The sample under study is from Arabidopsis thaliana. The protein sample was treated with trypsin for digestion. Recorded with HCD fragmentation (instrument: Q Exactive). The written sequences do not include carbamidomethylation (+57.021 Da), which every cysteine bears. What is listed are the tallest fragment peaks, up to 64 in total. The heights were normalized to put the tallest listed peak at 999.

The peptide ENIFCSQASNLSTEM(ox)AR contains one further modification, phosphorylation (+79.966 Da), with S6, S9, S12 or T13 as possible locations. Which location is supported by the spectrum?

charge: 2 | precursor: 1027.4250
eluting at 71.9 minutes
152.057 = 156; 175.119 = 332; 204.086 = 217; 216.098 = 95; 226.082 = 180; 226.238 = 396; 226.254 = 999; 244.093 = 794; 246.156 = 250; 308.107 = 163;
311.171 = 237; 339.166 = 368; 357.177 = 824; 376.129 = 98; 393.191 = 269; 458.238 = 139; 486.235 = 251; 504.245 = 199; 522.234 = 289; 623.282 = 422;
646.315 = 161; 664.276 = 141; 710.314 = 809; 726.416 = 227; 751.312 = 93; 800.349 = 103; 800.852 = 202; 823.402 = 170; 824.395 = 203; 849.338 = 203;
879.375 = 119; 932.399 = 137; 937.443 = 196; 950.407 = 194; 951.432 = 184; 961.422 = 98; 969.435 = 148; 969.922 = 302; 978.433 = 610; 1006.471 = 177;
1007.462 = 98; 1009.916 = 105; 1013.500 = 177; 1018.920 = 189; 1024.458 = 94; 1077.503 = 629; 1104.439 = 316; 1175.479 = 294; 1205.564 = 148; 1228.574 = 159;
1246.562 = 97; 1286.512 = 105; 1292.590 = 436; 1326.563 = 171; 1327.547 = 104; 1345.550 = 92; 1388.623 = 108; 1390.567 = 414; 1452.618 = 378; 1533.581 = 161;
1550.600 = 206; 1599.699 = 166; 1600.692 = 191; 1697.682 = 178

The modification is located at S9, i.e. ENIFCSQAS(ph)NLSTEM(ox)AR. Modification at S9 explains b8 at 950.407, y9 at 1104.439 and y10 at 1175.479; modification at S6 does not. Putting the modification on S9 matches y6 at 710.314, y7 at 823.402 and y8 at 937.443; putting it on S12 does not. On the basis of y5 at 623.282, y6 at 710.314 and y8 at 937.443, the site that fits is S9, not T13.

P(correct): 99%
Peak annotations:
m/z 357.177: b3
m/z 710.314: y6
m/z 244.093: b2
m/z 1077.503: y10-H3PO4
m/z 978.433: prec-H3PO4^2
m/z 1292.590: y12-H3PO4
m/z 623.282: y5
m/z 1390.567: y12
m/z 1452.618: y13-H3PO4
m/z 339.166: b3-H2O
m/z 175.119: y1
m/z 1104.439: y9
m/z 1175.479: y10
m/z 522.234: y4
m/z 393.191: y3
m/z 486.235: b4-H2O
m/z 246.156: y2
m/z 1550.600: y13
m/z 849.338: y14^2
m/z 504.245: b4
m/z 937.443: y8
m/z 950.407: b8
m/z 1600.692: y14-H3PO4 iso1
m/z 226.082: b2-H2O
m/z 1697.682: y14
m/z 1006.471: y9-H3PO4
m/z 1326.563: y12-CH4SO
m/z 823.402: y7
m/z 1599.699: y14-H3PO4
m/z 308.107: internal-FC
m/z 1533.581: y13-NH3
m/z 646.315: y6-CH4SO
m/z 1205.564: y11-H3PO4
m/z 664.276: b5
m/z 458.238: y4-CH4SO
m/z 932.399: b8-H2O
m/z 879.375: b7
m/z 1286.512: y11-NH3
m/z 800.349: y14-H3PO4^2
m/z 376.129: internal-CSQ
m/z 1246.562: b11-H3PO4
m/z 216.098: a2
m/z 751.312: b6